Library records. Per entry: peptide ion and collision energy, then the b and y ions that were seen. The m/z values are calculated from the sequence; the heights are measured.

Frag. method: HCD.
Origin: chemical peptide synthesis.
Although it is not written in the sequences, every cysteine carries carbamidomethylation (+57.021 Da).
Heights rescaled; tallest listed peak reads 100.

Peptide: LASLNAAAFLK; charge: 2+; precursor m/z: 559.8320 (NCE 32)
147.113	47	y1
185.128	86	b2
260.197	9	y2
272.160	54	b3
310.692	4	y6++
367.713	1	y7++
407.265	26	y3
424.255	5	y8++
478.302	26	y4
503.290	3	y10++
549.340	32	y5
620.377	39	y6
734.420	87	y7
847.504	21	y8
934.536	100	y9
1005.573	26	y10

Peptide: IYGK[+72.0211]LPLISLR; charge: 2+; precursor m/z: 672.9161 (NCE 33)
175.119	14	y1
277.155	12	b2
288.203	3	y2
334.176	2	b3
349.732	4	y6++
375.235	7	y3
406.274	2	y7++
534.292	13	b4
601.403	2	y5
698.456	100	y6
811.540	40	y7
1011.656	8	y8
1068.678	74	y9
1231.741	11	y10

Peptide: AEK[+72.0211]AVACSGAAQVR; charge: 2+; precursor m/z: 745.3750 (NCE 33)
175.119	48	y1
201.087	8	b2
274.187	9	y2
401.203	100	b3
402.246	26	y3
472.240	32	b4
473.283	9	y4
544.320	5	y5
571.309	13	b5
601.342	22	y6
688.374	36	y7

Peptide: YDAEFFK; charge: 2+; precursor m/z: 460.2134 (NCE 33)
147.113	70	y1
279.098	40	b2
294.181	97	y2
350.135	4	b3
441.250	69	y3
479.177	3	b4
570.292	21	y4
641.329	74	y5
756.356	100	y6

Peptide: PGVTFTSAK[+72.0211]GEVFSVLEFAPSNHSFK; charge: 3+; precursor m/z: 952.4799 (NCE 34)
147.113	58	y1
155.081	35	b2
254.150	25	b3
294.181	15	y2
355.198	28	b4
408.704	28	y7++
502.266	21	b5
574.285	15	b11++
816.400	100	y7
887.437	60	y8
919.460	31	y16++
961.499	26	b9
1018.520	27	b10
1034.505	74	y9
1147.563	80	b11
1163.548	38	y10
1246.631	31	b12
1276.632	39	y11
1462.733	25	y13

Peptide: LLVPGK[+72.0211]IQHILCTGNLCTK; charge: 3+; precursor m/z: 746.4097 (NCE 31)
147.113	11	y1
227.175	100	b2
248.160	4	y2
326.244	7	b3
340.721	2	b6++
477.213	4	y8++
590.297	8	y10++
801.955	2	b14++
1058.636	5	b9

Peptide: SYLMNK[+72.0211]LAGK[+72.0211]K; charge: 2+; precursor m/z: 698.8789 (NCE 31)
147.113	19	y1
251.103	100	b2
347.229	12	y2
364.187	51	b3
404.250	49	y3
451.769	4	y7++
475.287	45	y4
517.289	6	y8++
573.831	7	y9++
588.372	29	y5
609.270	3	b5
625.826	1	b10++
655.363	1	y10++
788.488	24	y6
809.386	5	b6
902.531	53	y7
922.470	1	b7
993.507	1	b8
1033.571	55	y8
1146.655	26	y9

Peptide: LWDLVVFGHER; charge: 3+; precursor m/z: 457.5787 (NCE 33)
175.119	22	y1
221.114	4	y3++
300.171	10	b2
304.162	7	y2
323.159	14	y5++
372.693	9	y6++
415.198	30	b3
422.227	5	y7++
441.220	10	y3
498.242	55	y4
645.310	100	y5
744.379	86	y6
843.447	52	y7
956.531	14	y8
1071.558	9	y9

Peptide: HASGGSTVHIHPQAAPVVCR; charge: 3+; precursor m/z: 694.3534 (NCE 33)
175.119	6	y1
209.103	68	b2
296.135	3	b3
335.150	3	y2
410.178	2	b5
417.696	20	b9++
434.218	3	y3
474.238	3	b10++
499.266	13	y9++
542.768	10	b11++
567.795	9	y10++
598.258	2	b7
630.339	15	y5
692.867	10	y12++
697.326	13	b8
701.376	7	y6
726.361	3	b15++
772.413	15	y7
792.925	3	y14++
834.385	11	b9
893.462	12	y17++
900.472	7	y8
936.979	43	y18++
947.469	17	b10
972.497	22	y19++
997.525	100	y9
1084.528	8	b11
1134.584	31	y10
1247.668	7	y11
1384.727	6	y12

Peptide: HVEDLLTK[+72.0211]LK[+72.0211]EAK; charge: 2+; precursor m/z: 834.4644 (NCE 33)
147.113	42	y1
218.150	24	y2
237.135	100	b2
347.193	16	y3
366.177	6	b3
481.204	23	b4
481.282	4	y7++
547.309	38	y4
594.288	22	b5
660.393	31	y5
707.372	16	b6
808.420	7	b7
860.509	17	y6
961.556	28	y7
1008.536	19	b8
1074.641	13	y8
1121.620	18	b9
1187.725	9	y9
1302.751	12	y10
1431.794	56	y11
1450.779	5	b11
1530.863	17	y12